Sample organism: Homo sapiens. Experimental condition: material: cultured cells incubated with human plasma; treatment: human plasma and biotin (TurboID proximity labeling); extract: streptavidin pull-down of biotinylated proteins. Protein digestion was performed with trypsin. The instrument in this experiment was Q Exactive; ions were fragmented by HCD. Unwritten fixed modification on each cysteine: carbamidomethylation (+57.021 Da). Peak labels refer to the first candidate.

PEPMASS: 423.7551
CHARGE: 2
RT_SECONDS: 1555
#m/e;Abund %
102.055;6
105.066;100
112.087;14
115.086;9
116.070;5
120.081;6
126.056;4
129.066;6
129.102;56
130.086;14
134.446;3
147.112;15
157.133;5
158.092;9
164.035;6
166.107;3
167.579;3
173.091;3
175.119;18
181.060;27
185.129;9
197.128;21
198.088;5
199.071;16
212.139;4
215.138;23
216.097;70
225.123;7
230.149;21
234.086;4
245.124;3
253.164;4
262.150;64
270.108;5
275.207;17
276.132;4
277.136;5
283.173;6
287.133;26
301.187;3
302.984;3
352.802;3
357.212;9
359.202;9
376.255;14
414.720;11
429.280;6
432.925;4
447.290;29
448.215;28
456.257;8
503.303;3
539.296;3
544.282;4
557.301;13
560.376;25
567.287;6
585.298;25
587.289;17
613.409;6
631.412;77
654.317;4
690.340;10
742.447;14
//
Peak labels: 147.11 = y1 +K; 275.21 = y2 +K; 376.26 = y3 +T; 447.29 = y4 +A; 560.38 = y5 +I; 631.41 = y6 +A; 216.10 = b2 +SQ; 287.13 = b3 +A; 129.10 = y1-H2O; 130.09 = y1-NH3; 429.28 = y4-H2O; 613.41 = y6-H2O; 742.45 = y7-NH3; 198.09 = b2-H2O; 199.07 = b2-NH3; 270.11 = b3-NH3; 283.17 = internal-ATK-H2O; 301.19 = internal-ATK; 357.21 = internal-AIAT
Interpretation: SQAIATKK
How sure: 0.99
Mods: none
Molecular formula: C36H67N11O12
Theoretical neutral mass: 845.4971 Da
Precursor mass error: -1.7 ppm
Explained intensity: 43%
Protein match: Apolipoprotein B-100 (APOB, P04114)
Protein positions: 4479-4486
Organism: Homo sapiens
Measured neutral mass: 845.496 Da
Order taken from the database: S1-Q2